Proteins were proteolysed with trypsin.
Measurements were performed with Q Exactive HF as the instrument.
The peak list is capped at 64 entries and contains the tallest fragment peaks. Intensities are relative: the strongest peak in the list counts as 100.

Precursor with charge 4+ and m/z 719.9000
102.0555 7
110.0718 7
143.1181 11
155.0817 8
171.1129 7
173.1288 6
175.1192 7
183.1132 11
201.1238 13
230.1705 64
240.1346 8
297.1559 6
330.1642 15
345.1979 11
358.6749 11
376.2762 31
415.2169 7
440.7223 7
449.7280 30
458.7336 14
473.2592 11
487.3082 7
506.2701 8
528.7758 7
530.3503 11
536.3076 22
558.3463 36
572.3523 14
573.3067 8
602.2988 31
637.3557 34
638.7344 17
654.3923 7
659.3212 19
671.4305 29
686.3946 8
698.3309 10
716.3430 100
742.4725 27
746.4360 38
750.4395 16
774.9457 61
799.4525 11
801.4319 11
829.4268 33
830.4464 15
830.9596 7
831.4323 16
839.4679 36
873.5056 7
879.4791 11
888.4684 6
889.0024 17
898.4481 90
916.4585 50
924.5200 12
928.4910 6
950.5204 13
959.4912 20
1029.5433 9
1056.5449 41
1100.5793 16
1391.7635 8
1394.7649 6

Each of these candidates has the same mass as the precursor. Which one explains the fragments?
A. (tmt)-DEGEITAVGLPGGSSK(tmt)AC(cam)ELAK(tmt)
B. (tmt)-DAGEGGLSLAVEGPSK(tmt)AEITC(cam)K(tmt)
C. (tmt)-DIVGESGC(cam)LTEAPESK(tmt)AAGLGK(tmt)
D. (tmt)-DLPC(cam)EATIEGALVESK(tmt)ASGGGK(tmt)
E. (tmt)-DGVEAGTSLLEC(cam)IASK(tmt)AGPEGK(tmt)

B, namely (tmt)-DAGEGGLSLAVEGPSK(tmt)AEITC(cam)K(tmt). Matching b and y ions: 2 for A, 21 for B, 3 for C, 2 for D and 2 for E.

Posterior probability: 99%
Annotated peaks: 102.0555 = imm(E), 143.1181 = internal GL-CO, 155.0817 = internal GP, 171.1129 = internal GL, 173.1288 = internal LS-CO, 183.1132 = internal LS-H2O, 201.1238 = internal LS, 230.1705 = intact tag, 345.1979 = b1, 376.2762 = y1, 415.2169 = internal AEIT, 473.2592 = b3, 536.3076 = y2, 558.3463 = internal K(tmt)AE, 602.2988 = b4, 637.3557 = y3, 654.3923 = y7++, 659.3212 = b5, 671.4305 = internal K(tmt)AEI, 698.3309 = b6-H2O, 716.3430 = b6, 746.4360 = y9++, 750.4395 = y4, 774.9457 = y10++, 801.4319 = a7, 829.4268 = b7, 830.9596 = y11-NH3++, 839.4679 = y11++, 879.4791 = y5, 888.4684 = a8, 889.0024 = y12++, 898.4481 = b8-H2O, 916.4585 = b8, 924.5200 = y13++, 950.5204 = y6, 1029.5433 = b9, 1100.5793 = b10